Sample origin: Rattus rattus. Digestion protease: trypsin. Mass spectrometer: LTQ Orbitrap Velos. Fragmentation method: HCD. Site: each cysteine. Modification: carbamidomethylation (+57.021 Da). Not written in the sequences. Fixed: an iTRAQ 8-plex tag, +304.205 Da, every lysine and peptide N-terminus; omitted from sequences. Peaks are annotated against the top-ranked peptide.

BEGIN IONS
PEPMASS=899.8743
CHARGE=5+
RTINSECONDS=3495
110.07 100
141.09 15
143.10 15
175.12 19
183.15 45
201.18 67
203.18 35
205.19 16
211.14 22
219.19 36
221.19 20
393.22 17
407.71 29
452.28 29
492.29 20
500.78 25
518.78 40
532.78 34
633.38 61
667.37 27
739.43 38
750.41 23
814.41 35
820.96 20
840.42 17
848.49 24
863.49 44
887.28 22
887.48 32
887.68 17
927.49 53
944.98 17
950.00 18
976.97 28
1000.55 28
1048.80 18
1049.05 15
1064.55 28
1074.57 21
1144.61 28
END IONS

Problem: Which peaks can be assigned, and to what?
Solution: y1 (175.12), y3 (393.22), y4 (492.29), y8^2 (633.38), y10^2 (739.43), y11^2 (820.96), y13^2 (950.00), y16^3 (848.49), y22^3 (1074.57), y24^3 (1144.61), b1 (452.28), b3 (667.37), b4 (814.41), b5 (927.49), b6 (1064.55), b6^2 (532.78), b11^2 (840.42), b14^2 (976.97), b4-CH4SO (750.41), b5-CH4SO (863.49), b6-CH4SO (1000.55), internal PI-CO (183.15), internal PI (211.14), internal PDKNQ (887.48), immonium H (110.07)

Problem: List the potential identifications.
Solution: FSQM(ox)LHPIFEEASDVIKEEYPDKNQVVFAR
Match probability: 0.99

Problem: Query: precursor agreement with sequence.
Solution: Computed m/z 899.8805, giving -6.9 ppm error.

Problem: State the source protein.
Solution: Endoplasmic reticulum resident protein 44 (Erp44, A6KJF6, Rattus norvegicus), residues 60 to 89.

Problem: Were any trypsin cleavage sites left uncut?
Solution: 2 (after K17 and K23).